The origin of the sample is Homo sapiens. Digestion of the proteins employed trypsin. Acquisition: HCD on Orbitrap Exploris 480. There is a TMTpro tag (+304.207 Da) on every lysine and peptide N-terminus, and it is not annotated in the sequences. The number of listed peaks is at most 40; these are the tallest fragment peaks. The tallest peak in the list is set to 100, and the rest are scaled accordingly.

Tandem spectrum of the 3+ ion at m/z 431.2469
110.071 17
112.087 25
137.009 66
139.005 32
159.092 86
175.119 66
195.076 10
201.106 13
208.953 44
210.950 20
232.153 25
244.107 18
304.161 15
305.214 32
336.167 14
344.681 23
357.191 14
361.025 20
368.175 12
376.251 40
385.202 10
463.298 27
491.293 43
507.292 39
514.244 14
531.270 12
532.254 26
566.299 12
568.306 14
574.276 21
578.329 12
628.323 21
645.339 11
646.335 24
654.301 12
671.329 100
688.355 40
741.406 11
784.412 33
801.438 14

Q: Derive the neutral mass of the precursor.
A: Multiplying (m/z − 1.00728) by 3 gives a neutral mass of 1290.719 Da.

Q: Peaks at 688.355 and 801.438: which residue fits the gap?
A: It works out to 113.083, which fits leucine or isoleucine (L/I) (residue mass 113.084).

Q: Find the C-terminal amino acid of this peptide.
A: Arginine, written R.

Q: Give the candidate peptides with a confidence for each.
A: WLPMRER [95%]

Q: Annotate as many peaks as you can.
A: 112.087 -> imm. R-NH3, 159.092 -> imm. W, 175.119 -> y1, 304.161 -> y2, 305.214 -> cleaved tag, 336.167 -> y5-NH3²⁺, 344.681 -> y5²⁺, 385.202 -> int PMR, 463.298 -> a1, 491.293 -> b1, 514.244 -> int PMRE, 574.276 -> y4-NH3, 671.329 -> y5-NH3, 688.355 -> y5, 784.412 -> y6-NH3, 801.438 -> y6

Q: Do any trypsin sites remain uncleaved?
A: No cut occurred after R5, so the count is 1.

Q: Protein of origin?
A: Signal recognition particle subunit SRP72 (SRP72, O76094), residues 577 to 583.

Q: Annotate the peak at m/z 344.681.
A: Ion: y5²⁺. m/z: 344.681. Corresponds to the last 5 residues (PMRER), charge 2+.

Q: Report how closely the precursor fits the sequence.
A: The theoretical value, m/z 431.2470, yields a relative error of -0.2 ppm.